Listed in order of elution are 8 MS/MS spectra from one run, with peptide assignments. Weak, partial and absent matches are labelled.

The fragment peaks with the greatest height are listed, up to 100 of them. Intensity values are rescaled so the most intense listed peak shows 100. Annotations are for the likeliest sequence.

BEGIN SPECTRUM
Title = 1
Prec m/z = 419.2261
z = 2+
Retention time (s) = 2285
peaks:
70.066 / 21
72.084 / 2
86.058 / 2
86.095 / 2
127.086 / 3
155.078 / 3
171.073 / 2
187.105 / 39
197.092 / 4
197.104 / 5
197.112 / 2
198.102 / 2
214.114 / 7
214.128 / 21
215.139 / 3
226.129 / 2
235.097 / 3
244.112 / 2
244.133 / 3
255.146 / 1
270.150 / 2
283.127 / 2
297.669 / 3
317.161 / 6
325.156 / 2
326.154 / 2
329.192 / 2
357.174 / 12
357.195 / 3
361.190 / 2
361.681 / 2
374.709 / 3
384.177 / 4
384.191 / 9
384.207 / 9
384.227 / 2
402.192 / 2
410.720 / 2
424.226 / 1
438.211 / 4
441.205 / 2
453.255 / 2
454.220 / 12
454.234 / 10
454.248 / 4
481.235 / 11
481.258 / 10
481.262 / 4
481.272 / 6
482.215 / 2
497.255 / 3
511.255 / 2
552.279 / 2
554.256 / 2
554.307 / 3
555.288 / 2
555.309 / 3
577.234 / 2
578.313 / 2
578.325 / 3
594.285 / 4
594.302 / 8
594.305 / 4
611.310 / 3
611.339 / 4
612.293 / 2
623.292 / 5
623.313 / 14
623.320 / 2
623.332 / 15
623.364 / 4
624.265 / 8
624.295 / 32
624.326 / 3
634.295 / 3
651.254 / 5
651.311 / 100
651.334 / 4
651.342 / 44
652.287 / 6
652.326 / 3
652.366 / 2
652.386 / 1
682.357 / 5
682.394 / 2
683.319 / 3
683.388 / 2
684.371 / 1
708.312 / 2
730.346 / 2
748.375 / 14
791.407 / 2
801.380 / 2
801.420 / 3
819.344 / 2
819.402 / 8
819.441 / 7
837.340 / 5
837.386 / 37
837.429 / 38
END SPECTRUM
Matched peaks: none
Suggested sequence: none found

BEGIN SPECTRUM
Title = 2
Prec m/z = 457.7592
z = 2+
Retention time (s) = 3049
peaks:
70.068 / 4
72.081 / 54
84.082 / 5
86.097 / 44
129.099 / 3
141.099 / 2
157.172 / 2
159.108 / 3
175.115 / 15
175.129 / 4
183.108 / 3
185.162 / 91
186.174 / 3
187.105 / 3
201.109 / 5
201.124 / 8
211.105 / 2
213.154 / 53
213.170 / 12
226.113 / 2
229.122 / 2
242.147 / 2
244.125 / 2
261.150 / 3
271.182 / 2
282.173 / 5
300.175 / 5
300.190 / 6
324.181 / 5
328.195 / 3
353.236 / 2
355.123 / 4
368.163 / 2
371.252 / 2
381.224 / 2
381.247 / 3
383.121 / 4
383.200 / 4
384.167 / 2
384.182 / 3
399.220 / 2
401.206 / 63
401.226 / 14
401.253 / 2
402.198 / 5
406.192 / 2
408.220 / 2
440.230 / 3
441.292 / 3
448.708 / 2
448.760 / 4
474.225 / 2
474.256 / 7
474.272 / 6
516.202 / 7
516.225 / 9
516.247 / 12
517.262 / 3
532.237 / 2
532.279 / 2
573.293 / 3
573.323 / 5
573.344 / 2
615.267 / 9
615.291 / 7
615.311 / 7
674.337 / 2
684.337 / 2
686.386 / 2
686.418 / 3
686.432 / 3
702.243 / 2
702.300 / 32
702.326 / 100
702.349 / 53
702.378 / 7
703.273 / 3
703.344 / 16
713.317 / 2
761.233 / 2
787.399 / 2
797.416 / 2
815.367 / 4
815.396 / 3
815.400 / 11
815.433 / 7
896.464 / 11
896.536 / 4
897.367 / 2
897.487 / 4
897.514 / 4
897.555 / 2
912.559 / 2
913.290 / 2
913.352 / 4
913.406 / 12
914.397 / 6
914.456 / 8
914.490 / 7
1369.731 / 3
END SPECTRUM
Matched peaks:
72.081: immonium V
86.097: immonium L/I
175.115: y1
185.162: a2
213.154: b2
271.182: y2-NH3
300.190: a3
328.195: b3
399.220: y3-NH3
408.220: y7^2
448.760: precursor-H2O^2
684.337: y6-H2O
702.349: y6
703.344: y6+i
797.416: y7-H2O
815.433: y7
914.490: precursor
Suggested sequence: VIDGNQLR
Confidence: 65%
Could also be: none of these 35%

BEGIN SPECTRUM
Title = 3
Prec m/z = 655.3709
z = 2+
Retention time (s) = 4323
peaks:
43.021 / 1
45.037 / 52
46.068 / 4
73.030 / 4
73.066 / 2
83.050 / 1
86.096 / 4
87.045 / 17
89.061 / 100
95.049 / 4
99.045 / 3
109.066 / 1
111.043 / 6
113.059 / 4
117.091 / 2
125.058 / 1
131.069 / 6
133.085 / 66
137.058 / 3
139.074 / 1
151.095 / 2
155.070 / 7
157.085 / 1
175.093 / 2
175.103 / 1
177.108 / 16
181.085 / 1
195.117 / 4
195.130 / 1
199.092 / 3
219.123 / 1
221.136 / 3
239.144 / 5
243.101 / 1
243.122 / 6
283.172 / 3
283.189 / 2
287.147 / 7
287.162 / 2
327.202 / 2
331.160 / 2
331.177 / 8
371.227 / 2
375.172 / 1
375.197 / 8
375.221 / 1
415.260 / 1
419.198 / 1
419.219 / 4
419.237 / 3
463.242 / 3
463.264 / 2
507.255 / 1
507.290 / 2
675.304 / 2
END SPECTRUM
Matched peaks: none
Suggested sequence: unassigned

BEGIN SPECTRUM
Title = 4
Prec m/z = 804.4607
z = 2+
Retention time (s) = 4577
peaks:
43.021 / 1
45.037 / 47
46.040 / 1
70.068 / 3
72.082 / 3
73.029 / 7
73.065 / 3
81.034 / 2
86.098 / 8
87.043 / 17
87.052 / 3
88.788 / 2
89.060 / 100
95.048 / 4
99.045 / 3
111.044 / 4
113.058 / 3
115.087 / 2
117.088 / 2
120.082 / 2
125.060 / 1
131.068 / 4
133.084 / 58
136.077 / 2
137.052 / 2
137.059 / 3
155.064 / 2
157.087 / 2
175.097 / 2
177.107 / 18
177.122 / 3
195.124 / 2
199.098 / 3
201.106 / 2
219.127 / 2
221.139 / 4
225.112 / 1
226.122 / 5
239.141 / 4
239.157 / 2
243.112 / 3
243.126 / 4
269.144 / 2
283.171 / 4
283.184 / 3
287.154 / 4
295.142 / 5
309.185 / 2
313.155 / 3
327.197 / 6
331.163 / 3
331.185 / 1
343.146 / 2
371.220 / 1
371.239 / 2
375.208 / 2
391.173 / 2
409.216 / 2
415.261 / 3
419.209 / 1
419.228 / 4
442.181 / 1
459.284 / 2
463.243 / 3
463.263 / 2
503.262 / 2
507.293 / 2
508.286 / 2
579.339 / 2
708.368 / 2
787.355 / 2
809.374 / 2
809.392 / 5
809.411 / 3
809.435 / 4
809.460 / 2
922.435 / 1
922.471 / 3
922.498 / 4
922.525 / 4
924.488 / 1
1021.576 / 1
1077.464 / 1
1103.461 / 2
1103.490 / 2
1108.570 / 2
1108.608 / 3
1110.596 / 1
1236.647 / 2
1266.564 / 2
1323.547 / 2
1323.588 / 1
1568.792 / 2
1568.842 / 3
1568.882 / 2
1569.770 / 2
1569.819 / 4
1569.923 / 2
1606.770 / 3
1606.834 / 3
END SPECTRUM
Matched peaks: none
Suggested sequence: no reliable match

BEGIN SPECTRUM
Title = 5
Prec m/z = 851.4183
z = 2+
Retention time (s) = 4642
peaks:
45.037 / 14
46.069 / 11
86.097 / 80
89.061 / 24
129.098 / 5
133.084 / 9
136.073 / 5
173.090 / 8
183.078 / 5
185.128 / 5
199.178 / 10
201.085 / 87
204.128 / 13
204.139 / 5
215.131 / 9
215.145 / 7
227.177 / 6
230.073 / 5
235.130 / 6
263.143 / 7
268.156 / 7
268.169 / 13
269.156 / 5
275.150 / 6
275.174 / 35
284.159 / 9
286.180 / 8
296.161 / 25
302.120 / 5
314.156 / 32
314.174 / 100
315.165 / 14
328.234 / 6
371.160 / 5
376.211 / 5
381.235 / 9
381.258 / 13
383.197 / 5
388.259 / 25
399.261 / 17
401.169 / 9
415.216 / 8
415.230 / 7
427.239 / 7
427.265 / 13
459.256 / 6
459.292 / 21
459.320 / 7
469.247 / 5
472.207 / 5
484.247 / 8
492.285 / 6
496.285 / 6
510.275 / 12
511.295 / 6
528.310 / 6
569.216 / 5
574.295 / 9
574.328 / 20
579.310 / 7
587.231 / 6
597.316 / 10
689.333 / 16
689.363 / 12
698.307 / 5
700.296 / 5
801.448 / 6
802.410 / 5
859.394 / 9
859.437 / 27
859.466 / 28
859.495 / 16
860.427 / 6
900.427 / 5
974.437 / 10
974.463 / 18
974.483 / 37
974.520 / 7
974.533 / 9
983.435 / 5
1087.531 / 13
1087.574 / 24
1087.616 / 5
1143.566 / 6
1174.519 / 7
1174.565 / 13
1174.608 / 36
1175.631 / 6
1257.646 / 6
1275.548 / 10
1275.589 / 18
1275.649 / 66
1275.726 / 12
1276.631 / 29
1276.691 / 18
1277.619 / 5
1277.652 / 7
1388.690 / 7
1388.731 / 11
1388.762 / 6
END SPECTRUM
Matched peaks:
86.097: immonium L/I
173.090: a2
183.078: b2-H2O
201.085: b2
286.180: a3
296.161: b3-H2O
314.174: b3
399.261: a4
427.265: b4
459.256: y3
1257.646: y10-H2O
1275.589: y10
1388.690: y11
Suggested sequence: EALIVNM(ox)RNDAFHR
Confidence: 30%
Could also be: none of these 70%

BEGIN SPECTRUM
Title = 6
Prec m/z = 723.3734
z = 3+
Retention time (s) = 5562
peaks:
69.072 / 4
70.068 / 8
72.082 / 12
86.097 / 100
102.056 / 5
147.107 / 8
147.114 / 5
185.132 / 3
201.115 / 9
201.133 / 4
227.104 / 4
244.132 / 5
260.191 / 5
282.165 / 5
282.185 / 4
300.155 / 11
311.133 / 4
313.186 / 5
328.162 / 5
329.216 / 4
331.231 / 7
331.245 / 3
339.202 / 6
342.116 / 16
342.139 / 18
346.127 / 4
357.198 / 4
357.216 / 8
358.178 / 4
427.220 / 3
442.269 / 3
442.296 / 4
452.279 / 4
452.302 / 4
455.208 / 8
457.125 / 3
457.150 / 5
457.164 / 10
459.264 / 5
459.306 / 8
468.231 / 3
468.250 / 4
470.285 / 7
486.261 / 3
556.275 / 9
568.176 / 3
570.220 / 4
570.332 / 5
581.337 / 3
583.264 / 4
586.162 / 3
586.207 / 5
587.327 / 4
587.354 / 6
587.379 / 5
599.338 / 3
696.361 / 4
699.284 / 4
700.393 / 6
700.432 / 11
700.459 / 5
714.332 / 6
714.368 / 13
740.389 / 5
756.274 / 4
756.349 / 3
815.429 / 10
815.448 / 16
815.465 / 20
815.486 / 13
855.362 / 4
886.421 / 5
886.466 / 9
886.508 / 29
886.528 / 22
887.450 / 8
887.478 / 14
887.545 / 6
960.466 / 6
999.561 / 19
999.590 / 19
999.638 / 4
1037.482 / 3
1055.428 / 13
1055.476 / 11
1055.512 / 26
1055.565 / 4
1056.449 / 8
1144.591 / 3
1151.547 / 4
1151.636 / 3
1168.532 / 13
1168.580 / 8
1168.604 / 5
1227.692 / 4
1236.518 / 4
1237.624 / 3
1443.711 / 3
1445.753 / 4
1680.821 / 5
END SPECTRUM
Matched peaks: none
Suggested sequence: unassigned

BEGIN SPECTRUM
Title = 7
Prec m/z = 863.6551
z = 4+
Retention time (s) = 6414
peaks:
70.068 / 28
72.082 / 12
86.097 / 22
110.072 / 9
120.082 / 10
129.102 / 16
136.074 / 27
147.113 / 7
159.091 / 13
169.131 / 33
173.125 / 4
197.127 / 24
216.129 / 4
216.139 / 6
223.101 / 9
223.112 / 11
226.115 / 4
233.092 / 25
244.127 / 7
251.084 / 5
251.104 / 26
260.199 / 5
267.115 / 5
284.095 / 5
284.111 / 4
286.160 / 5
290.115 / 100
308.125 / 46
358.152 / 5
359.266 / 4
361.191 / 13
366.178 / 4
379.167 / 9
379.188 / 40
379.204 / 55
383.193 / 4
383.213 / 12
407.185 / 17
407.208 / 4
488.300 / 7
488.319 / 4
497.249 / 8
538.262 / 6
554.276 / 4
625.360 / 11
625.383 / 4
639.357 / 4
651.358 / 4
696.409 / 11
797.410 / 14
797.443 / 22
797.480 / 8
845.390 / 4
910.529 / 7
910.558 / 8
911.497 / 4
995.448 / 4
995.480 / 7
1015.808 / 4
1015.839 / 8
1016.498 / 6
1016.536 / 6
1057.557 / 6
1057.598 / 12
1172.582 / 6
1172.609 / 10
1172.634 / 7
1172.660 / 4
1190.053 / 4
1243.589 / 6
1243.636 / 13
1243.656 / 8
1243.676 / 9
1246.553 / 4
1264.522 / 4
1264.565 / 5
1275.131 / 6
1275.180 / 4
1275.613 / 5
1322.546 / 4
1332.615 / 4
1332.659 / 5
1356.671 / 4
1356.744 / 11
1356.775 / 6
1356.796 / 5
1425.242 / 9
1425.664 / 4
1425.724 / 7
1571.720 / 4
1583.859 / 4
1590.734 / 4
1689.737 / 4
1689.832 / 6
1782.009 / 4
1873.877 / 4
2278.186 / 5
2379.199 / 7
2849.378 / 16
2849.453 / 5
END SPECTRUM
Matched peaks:
72.082: immonium V
86.097: immonium L/I
120.082: immonium F
233.092: a2
379.188: b7-NH3^2
845.390: y16^2
1016.498: b9
1275.131: y23^2
1275.613: y23^2+i
1425.242: y26^2
1425.724: y26^2+i
1590.734: y15
1689.832: y16
2849.378: y26
Suggested sequence: METKINGELTQFEQLVNDANGNNLFTALNGR
Confidence: 40%
Could also be: NYHLTHM(ox)FRMNASDELVKWFNEFTNYK 10%; none of these 50%

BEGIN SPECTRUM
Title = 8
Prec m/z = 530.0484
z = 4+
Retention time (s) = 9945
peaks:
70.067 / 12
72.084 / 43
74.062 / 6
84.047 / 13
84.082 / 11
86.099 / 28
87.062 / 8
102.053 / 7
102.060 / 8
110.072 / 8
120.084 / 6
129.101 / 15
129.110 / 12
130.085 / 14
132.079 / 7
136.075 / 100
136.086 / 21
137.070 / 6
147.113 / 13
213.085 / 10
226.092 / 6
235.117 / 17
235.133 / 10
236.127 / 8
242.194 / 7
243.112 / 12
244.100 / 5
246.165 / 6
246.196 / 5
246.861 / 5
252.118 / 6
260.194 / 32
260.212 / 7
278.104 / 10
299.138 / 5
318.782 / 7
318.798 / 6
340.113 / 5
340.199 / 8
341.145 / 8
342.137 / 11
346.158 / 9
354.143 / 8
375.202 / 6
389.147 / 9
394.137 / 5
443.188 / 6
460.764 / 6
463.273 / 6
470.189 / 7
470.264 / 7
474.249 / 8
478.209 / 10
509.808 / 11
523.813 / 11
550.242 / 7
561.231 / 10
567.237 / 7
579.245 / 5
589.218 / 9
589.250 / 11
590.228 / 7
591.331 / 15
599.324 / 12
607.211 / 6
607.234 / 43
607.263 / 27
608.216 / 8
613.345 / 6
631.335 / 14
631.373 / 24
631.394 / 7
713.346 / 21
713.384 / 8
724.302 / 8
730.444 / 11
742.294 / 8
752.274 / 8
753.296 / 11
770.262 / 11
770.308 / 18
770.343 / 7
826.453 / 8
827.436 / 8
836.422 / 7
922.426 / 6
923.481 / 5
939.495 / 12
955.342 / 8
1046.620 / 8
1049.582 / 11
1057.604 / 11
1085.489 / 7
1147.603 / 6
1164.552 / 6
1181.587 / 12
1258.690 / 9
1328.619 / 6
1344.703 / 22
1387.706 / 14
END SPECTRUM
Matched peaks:
70.067: immonium P
72.084: immonium V
74.062: y1^2
84.047: immonium E-H2O
84.082: immonium K-NH3
86.099: immonium L/I
102.053: immonium E
129.101: y1-H2O
130.085: y1-NH3
136.075: immonium Y
147.113: y1
474.249: b8^2
523.813: b9^2
613.345: y6-H2O
631.335: b5-NH3
631.373: y6
730.444: y7
1046.620: b9
1258.690: b11
1387.706: b12
Suggested sequence: KYIDKGELVPDEVTNGIVK
Confidence: 65%
Could also be: none of these 35%

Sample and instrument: The digestion used trypsin. Instrument of acquisition: TripleTOF 5600.